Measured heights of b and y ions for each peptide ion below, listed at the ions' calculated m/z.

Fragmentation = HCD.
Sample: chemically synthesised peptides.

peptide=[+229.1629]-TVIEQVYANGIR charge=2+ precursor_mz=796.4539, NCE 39
175.12 569 y1
288.20 50 y2
331.22 999 b1
345.22 180 y3
430.29 799 b2
459.27 100 y4
530.30 130 y5
543.37 470 b3
672.41 470 b4
693.37 200 y6
792.44 150 y7
800.47 679 b5
899.54 480 b6
920.49 340 y8
1049.54 330 y9
1062.60 140 b7
1133.64 70 b8
1162.62 380 y10
1247.68 30 b9
1261.69 320 y11
1304.70 50 b10

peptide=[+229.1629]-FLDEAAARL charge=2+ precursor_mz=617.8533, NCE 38
132.10 40 y1
288.20 80 y2
359.24 50 y3
377.24 450 b1
430.28 40 y4
490.32 150 b2
501.31 440 y5
552.31 390 b8²⁺
605.35 999 b3
630.36 939 y6
734.39 629 b4
745.38 360 y7
805.43 629 b5
858.47 350 y8
876.47 490 b6
947.50 220 b7

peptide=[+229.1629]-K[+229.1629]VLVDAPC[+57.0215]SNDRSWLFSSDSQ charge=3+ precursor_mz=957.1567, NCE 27
147.08 272 y1
234.11 363 y2
400.29 182 b3²⁺
449.83 182 b4²⁺
507.34 999 b5²⁺
523.20 182 y5
542.86 454 b6²⁺
670.27 182 y6
829.45 182 b11²⁺
893.38 182 y15²⁺
1013.68 182 b5
1044.06 272 b14²⁺
1084.71 91 b6
1100.60 454 b15²⁺
1174.14 363 b16²⁺
1217.65 182 b17²⁺
1318.68 182 b19²⁺
1362.20 91 b20²⁺

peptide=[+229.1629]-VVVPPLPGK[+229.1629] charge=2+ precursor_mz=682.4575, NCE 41
329.24 659 b1
376.28 130 y1
419.27 70 y6²⁺
428.31 889 b2
433.30 50 y2
527.38 390 b3
530.35 999 y3
624.43 10 b4
643.43 110 y4
740.49 190 y5
837.54 490 y6
936.61 20 y7

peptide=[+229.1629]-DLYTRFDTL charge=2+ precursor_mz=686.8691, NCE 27
233.15 50 y2
345.20 120 b1
439.75 80 b5²⁺
458.28 30 b2
513.28 20 b6²⁺
570.80 999 b7²⁺
621.32 150 b8²⁺
722.39 20 b4
752.39 20 y6
915.46 20 y7
1028.54 60 y8

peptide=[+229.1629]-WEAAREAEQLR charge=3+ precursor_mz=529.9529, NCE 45
175.12 999 y1
288.20 110 y2
416.26 440 y3
422.24 90 b5²⁺
451.25 10 y7²⁺
486.76 130 y8²⁺
522.28 270 y9²⁺
545.29 719 b2
586.80 370 b8²⁺
616.33 689 b3
650.83 100 b9²⁺
687.37 160 b4
745.38 200 y6
1172.59 20 b8

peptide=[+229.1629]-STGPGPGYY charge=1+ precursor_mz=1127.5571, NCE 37
182.08 30 y1
317.20 539 b1
345.14 160 y2
402.17 30 y3
418.25 549 b2
475.27 999 b3
499.22 370 y4
556.24 80 y5
572.32 120 b4
629.35 689 b5
653.29 290 y6
710.31 80 y7
726.40 50 b6
783.42 250 b7
811.36 10 y8
946.48 90 b8

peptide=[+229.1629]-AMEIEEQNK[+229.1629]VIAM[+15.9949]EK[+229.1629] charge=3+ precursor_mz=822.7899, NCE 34
301.21 641 b1
376.28 579 y1
432.25 358 b2
505.32 305 y2
561.29 999 b3
646.90 11 y7²⁺
652.35 42 y3
674.37 379 b4
723.39 84 y4
766.41 620 b9²⁺
803.42 536 b5
815.95 452 b10²⁺
836.47 53 y5
872.49 347 b11²⁺
908.01 179 b12²⁺
932.46 368 b6
935.54 32 y6
981.53 11 b13²⁺
1046.05 21 b14²⁺
1060.52 231 b7
1174.56 210 b8
1531.82 42 b9
1630.89 21 b10

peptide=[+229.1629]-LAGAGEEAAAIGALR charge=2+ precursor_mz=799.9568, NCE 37
175.12 689 y1
288.20 70 y2
343.25 999 b1
359.24 50 y3
414.29 539 b2
416.26 180 y4
471.31 350 b3
500.77 70 y10²⁺
529.35 100 y5
542.35 290 b4
599.37 150 b5
600.38 130 y6
671.42 110 y7
728.41 270 b6
742.46 400 y8
857.46 330 b7
871.50 260 y9
928.49 250 b8
999.53 300 b9
1000.54 130 y10
1057.56 280 y11
1070.57 390 b10
1128.60 140 y12
1183.65 90 b11
1185.62 480 y13
1240.67 80 b12
1256.66 749 y14
1311.71 60 b13
1424.79 100 b14